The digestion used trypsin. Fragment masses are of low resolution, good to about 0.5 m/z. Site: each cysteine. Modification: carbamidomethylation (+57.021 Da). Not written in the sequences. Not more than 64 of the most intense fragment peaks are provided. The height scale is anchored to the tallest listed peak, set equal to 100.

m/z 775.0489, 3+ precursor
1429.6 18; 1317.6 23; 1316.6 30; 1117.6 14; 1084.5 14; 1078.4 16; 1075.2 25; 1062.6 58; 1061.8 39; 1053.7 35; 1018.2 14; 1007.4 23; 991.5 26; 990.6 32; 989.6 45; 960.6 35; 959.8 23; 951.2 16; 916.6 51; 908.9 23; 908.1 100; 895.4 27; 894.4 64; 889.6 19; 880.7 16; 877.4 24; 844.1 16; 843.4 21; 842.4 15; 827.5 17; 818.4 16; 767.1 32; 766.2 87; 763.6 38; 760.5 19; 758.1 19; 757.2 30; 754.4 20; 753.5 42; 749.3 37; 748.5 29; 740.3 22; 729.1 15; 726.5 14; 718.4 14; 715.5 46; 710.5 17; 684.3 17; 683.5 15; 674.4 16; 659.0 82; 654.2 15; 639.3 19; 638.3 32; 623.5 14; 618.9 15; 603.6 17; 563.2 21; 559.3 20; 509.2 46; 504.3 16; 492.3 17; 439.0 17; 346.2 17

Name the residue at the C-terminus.
R = arginine.

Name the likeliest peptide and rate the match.
SIGFSPTQADLQAIQQEYGNR [almost certain]

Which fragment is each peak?
346.2 = y(3) | 509.2 = y(4) | 638.3 = y(5) | 766.2 = y(6) | 894.4 = y(7) | 1007.4 = y(8) | 504.3 = y(8)++ | 1078.4 = y(9) | 753.5 = y(13)++ | 916.6 = y(16)++ | 959.8 = y(17)++ | 1061.8 = y(19)++ | 492.3 = b(5) | 818.4 = b(8) | 1117.6 = b(11) | 559.3 = b(11)++ | 623.5 = b(12)++ | 1316.6 = b(13) | 659.0 = b(13)++ | 1429.6 = b(14) | 715.5 = b(14)++ | 843.4 = b(16)++ | 908.1 = b(17)++ | 989.6 = b(18)++ | 1018.2 = b(19)++ | 1075.2 = b(20)++ | 767.1 = y(6) M+1 | 895.4 = y(7) M+1 | 1317.6 = b(13) M+1

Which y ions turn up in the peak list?
y3, y4, y5, y6, y7, y8, y9, y13, y16, y17 and y19.